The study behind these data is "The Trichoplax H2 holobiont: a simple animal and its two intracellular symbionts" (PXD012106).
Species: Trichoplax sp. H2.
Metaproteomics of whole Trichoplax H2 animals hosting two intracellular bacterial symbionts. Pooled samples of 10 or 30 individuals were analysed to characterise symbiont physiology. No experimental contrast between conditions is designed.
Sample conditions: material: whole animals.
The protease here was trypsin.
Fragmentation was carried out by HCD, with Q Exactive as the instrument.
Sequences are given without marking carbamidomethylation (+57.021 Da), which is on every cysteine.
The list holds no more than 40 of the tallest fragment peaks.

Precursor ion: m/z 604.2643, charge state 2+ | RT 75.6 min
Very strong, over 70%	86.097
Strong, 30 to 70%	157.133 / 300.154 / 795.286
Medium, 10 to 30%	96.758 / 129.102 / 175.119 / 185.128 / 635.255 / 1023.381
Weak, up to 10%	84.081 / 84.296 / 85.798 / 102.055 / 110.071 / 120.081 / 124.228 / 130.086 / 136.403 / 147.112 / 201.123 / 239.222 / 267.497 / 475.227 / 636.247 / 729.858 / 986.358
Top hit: IADICCGAGDR (prob. 99%)
Molecular formula: C46H78N16O18S2 | Theoretical neutral mass: 1206.5121 Da | Matched intensity: 68% | Bonds covered: 6 of 10 | Observed mass: 1206.514 Da | Residues the ladder does not order: I1-A2, G7-D10
Fragment annotation: 175.119 = y1; 475.227 = y5; 635.255 = y6; 795.286 = y7; 185.128 = b2; 300.154 = b3; 157.133 = a2; 86.097 = imm. L/I